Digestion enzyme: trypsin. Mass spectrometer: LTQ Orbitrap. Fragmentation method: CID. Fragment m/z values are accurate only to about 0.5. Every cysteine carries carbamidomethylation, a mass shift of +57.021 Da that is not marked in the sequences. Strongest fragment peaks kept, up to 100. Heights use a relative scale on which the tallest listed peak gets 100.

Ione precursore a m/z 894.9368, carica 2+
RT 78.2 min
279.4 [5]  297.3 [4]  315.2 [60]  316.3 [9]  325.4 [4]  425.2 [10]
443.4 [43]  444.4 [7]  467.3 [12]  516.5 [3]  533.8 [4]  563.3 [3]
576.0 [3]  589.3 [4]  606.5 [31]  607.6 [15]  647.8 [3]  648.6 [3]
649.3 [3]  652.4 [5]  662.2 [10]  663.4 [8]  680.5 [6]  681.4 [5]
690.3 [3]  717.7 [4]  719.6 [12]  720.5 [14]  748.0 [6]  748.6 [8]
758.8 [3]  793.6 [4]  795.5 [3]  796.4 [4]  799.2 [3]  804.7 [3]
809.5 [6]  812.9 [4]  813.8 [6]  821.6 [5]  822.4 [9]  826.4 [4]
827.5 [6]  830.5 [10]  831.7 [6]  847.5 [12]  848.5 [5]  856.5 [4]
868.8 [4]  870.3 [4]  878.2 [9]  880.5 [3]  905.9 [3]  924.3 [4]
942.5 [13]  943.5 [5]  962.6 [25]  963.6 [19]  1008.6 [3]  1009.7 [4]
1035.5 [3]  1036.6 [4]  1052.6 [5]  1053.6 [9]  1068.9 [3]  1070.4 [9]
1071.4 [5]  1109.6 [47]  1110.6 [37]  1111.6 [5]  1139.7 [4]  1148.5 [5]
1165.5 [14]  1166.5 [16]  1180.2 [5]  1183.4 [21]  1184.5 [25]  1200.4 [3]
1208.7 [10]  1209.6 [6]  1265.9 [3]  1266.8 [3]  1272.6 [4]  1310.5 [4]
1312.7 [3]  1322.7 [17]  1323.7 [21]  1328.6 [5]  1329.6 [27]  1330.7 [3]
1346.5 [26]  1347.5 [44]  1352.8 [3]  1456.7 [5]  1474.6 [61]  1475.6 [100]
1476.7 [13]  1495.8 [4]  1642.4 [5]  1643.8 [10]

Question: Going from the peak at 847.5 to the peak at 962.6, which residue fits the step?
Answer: The match is aspartate (D): gap 115.1, residue mass 115.0.

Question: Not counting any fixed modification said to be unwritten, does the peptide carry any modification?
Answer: None to report.

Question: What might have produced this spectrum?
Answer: FFGDGGVFDQIYKPAQ
Conf.: 99%

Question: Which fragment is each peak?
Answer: 1474.6 = b13, 315.2 = y3, 1109.6 = y9, 443.4 = y4, 1110.6 = y9 isotope, 606.5 = y5, 1329.6 = b12-NH3, 1346.5 = b12, 962.6 = y8, 1183.4 = b11, 963.6 = y8 isotope, 1322.7 = y12, 1166.5 = b11-NH3, 607.6 = y5 isotope, 1165.5 = b11-H2O, 942.5 = b9, 719.6 = y6 or y13++, 847.5 = y7, 467.3 = b4, 830.5 = y7-NH3, 662.2 = b7-H2O or y12++, 425.2 = y4-H2O, 1208.7 = y10, 1070.4 = b10, 1053.6 = b10-NH3, 444.4 = y4 isotope, 1209.6 = y10 isotope, 827.5 = b8, 809.5 = b8-H2O, 748.0 = y14++, 680.5 = b7, 1071.4 = b10 isotope, 1456.7 = b13-H2O, 652.4 = a7, 1328.6 = b12-H2O, 943.5 = b9 isotope, 1052.6 = b10-H2O, 848.5 = y7 isotope, 589.3 = y5-NH3, 297.3 = y3-H2O, 1330.7 = b12-NH3 isotope, 563.3 = b6-H2O

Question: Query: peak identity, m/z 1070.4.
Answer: Peak m/z 1070.4 -> b10: the first 10 residues (FFGDGGVFDQ), charge 1+.